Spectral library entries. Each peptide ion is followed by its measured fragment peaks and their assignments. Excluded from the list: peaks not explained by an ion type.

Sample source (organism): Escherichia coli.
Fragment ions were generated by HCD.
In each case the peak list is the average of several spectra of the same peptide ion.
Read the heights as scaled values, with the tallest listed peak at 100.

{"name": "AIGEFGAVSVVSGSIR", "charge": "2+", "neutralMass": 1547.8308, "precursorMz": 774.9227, "x": [102.0549,120.0809,157.1337,173.1285,175.1191,185.1286,187.0716,201.1234,205.0973,242.1501,276.1343,300.1552,343.1972,371.1929,432.2573,519.2894,618.3586,717.4256,804.4577,903.5269,974.5645,1031.5846,1178.6532,1364.7180], "y": [14,62,100,17,72,55,30,18,12,50,19,13,14,13,12,26,31,21,100,61,28,93,64,40], "label": ["immonium E","immonium F","a2","internal-SI-CO","y1","b2","internal-GE","internal-SI","internal-FG","b3","internal-FGA","internal-IGE","a4","b4","y4","y5","y6","y7","y8","y9","y10","y11","y12","y14"]}
Reliability: 0.99

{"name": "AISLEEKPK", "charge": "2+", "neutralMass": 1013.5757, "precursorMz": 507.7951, "x": [84.0447,84.0812,86.0968,102.0552,129.1023,130.0864,147.1127,157.1336,185.1285,240.1343,244.1656,254.1501,258.1446,272.1604,330.1660,415.7343,459.2090,501.3037,630.3468,743.4293,830.4619], "y": [15,30,89,6,58,12,22,100,31,12,13,5,6,7,7,7,7,6,12,6,29], "label": ["immonium E-H2O","immonium K-NH3","immonium L/I","immonium E","y1-H2O","y1-NH3","y1","a2","b2","internal-EK-H2O","y2","b3-H2O","internal-EK","b3","internal-SLE","y7^2+","internal-SLEE","y4","y5","y6","y7"]}
Reliability: 0.99

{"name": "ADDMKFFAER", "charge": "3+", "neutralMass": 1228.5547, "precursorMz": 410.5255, "x": [102.0553,104.0531,120.0809,159.0764,175.1188,187.0712,375.1987,399.2183,464.7394,522.2651,669.3349,797.4295], "y": [13,26,100,25,46,20,23,16,10,44,80,21], "label": ["immonium E","immonium M","immonium F","a2","y1","b2","y3","y6^2+","y7^2+","y4","y5","y6"]}
Reliability: 0.99

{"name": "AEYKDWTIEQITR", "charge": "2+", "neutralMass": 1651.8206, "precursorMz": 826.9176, "x": [136.0756,173.0919,175.1191,183.0765,201.0871,259.1396,276.1665,292.1650,407.1912,517.3098,607.2699,645.3450,646.3542,726.8767,759.4354,843.4579,860.4832,1046.5626,1161.5927], "y": [67,17,31,15,40,17,12,52,11,22,21,21,25,20,100,26,49,35,60], "label": ["immonium Y","a2","y1","b2-H2O","b2","y2-NH3","y2","internal-YK","internal-YKD","y4","b5","y10^2+","y5","y11^2+","y6","y7-NH3","y7","y8","y9"]}
Reliability: 0.99